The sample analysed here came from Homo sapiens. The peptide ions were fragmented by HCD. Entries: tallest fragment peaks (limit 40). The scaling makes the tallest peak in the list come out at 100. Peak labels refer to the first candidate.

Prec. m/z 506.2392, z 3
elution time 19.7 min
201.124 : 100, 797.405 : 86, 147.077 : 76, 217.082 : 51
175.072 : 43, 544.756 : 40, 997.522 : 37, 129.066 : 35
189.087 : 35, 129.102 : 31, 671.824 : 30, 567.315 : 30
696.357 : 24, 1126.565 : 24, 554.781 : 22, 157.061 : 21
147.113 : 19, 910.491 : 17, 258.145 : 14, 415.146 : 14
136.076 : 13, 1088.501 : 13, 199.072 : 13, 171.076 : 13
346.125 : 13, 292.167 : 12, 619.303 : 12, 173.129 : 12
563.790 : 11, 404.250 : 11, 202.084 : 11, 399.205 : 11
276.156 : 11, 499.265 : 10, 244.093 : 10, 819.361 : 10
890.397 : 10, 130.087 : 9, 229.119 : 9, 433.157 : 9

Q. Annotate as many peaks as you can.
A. y1 +K (147.113) | y2 +Q(+0.98) (276.156) | y3 +K (404.250) | y4 +Y (567.315) | y5 +E (696.357) | y6 +T (797.405) | y6^2 (399.205) | y7 +I (910.491) | y8 +S (997.522) | y8^2 (499.265) | y9 +E (1126.565) | y9^2 (563.790) | y11^2 +SE (671.824) | b2 +SS (175.072) | y1-18 (129.102) | y1-17 (130.087) | y2-18 (258.145) | y9-18^2 (554.781) | y10-18^2 (619.303) | b2-18 (157.061) | b3-18 (244.093) | a2 (147.077) | internal SI-28 (173.129) | internal SE-28 (189.087) | internal SE-18 (199.072) | internal SI (201.124) | internal SE (217.082) | internal YK (292.167) | internal SEE (346.125) | internal SSEE (433.157) | Y immonium (136.076)

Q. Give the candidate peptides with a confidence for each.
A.
  SSSEESITEYKQ(+0.98)K - 99%

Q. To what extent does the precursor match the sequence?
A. The computed m/z is 506.2386; the error is therefore +1.1 ppm.

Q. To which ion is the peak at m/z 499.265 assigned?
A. m/z 499.265, ion y8^2, the last 8 residues (SITEYKQK), charge 2+.